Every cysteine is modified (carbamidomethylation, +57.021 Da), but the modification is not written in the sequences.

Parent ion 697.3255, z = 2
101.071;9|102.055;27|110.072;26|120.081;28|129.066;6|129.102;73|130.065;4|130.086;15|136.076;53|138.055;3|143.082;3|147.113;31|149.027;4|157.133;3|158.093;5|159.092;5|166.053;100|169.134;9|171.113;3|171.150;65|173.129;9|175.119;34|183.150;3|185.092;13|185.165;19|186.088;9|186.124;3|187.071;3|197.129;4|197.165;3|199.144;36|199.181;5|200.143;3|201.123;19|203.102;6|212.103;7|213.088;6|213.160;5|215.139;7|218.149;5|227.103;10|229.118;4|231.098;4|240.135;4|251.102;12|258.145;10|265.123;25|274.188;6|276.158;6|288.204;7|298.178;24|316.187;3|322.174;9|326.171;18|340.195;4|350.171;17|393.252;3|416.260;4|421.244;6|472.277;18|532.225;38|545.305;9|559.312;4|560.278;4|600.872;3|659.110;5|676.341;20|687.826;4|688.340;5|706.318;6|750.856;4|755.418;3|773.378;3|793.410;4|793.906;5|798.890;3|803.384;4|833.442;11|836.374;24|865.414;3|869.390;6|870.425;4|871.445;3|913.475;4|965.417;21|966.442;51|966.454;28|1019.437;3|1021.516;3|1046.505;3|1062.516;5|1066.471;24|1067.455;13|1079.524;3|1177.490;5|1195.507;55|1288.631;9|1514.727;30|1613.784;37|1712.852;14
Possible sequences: {"VVETECMEQLR": "99%"}
Modifications: only the fixed ones; Formula: C56H96N16O21S2; Theoretical neutral mass: 1392.6377 Da; Error: -0.9 ppm; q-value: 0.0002; Species: Trypanosoma brucei; Neutral mass: 1392.636 Da
Matched peaks: Q immonium (101.071), E immonium (102.055), y1-NH3 (158.093), a2 (171.150), y1 (175.119), b2 (199.144), y2 (288.204), y3 (416.260), y4 (545.305), y5 (676.341), y6 (836.374), y7 (965.417), y8 (1066.471), y9-H2O (1177.490), y9 (1195.507)

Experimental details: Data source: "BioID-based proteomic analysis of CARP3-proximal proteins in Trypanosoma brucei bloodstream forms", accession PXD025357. Source species: Trypanosoma brucei. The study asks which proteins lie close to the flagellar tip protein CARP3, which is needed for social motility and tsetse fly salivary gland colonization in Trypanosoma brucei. The sample: material: cells; time: bloodstream form. The protease here was trypsin. Run on Q Exactive. Multiply charged fragments may be listed at their singly charged m/z, since the data were charge-deconvoluted.